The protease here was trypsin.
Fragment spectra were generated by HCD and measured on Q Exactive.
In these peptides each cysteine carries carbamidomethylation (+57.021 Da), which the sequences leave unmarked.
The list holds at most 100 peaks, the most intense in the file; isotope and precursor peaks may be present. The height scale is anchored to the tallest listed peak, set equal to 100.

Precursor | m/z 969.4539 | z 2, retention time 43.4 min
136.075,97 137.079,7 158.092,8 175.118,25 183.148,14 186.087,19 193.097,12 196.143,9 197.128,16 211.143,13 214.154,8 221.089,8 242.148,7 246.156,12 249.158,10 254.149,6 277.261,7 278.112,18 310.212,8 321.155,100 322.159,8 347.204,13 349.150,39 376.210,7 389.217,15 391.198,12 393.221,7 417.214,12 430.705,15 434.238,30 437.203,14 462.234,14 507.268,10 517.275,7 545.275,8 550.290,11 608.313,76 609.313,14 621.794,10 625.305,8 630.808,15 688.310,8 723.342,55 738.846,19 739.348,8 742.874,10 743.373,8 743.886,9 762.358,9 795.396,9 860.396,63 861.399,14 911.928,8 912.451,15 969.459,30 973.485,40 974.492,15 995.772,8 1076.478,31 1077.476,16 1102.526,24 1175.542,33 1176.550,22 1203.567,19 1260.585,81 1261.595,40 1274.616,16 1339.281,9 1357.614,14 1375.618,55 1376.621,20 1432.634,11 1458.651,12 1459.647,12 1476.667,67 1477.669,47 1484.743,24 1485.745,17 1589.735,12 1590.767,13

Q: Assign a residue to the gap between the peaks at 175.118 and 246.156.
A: The match is alanine (A): gap 71.038, residue mass 71.037.

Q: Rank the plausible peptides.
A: AGGYLTDGTELHDTNFAR
Chance of being right: 0.99

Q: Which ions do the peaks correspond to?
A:
136.075,Y immonium
137.079,Y immonium 13C
158.092,a3
175.118,y1
186.087,b3
193.097,internal-GY-CO
221.089,internal-GY
246.156,y2
278.112,internal-GGY
321.155,a4
322.159,a4 13C
349.150,b4
391.198,internal-GGYL
393.221,y3
434.238,a5
462.234,b5
507.268,y4
545.275,b6-H2O
608.313,y5
609.313,y5 13C
621.794,y11-H2O++
630.808,y11++
688.310,y12++
723.342,y6
738.846,y13++
739.348,y13++ 13C
860.396,y7
861.399,y7 13C
973.485,y8
974.492,y8 13C
1102.526,y9
1203.567,y10
1260.585,y11
1261.595,y11 13C
1357.614,y12-H2O
1375.618,y12
1376.621,y12 13C
1458.651,y13-H2O
1459.647,y13-H2O 13C
1476.667,y13
1477.669,y13 13C
1589.735,y14